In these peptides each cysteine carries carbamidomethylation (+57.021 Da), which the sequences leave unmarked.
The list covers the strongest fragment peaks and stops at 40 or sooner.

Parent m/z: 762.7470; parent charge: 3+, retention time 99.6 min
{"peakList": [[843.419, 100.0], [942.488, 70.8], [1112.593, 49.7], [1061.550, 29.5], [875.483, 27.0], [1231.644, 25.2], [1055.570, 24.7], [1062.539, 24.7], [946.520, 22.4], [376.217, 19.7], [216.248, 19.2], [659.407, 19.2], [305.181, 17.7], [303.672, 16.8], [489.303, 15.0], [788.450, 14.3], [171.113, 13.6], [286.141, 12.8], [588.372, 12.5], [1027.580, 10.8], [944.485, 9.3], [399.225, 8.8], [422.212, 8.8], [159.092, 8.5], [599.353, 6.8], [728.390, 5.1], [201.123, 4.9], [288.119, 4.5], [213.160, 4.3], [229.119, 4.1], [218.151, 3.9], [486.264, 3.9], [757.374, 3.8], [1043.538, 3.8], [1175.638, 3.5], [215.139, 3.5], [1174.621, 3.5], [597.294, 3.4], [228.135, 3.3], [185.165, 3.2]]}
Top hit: VRTEIEDVIGLDASEAVLASAK
Conf.: confident
Mods: none; Formula: C98H168N26O36; Calculated monoisotopic mass: 2285.2115 Da; Precursor error: +3.4 ppm; Share of listed intensity explained: 85%; Protein: Elongation factor 4 (lepA, Q8DTF3); Protein's organism: Streptococcus mutans; Neutral mass: 2285.219 Da
Matched peaks:
- 171.113: int. IG
- 185.165: int. VI-CO
- 201.123: y2-NH3
- 213.160: int. VI
- 218.151: y2
- 229.119: int. LD
- 286.141: int. GLD
- 288.119: int. ASE
- 305.181: y3
- 376.217: y4
- 399.225: int. IGLD
- 422.212: b7++
- 486.264: b4
- 489.303: y5
- 588.372: y6
- 599.353: b5
- 659.407: y7
- 728.390: b6
- 788.450: y8
- 843.419: b7
- 875.483: y9
- 942.488: b8
- 946.520: y10
- 1027.580: a9
- 1043.538: y11-H2O
- 1055.570: b9
- 1061.550: y11
- 1112.593: b10
- 1174.621: y12
- 1231.644: y13

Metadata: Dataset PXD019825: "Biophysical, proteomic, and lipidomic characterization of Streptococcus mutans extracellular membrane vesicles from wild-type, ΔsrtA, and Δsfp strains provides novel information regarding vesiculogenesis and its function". The biological material was derived from Streptococcus mutans serotype C. The protein sample was treated with trypsin for digestion. Measured on Q Exactive HF.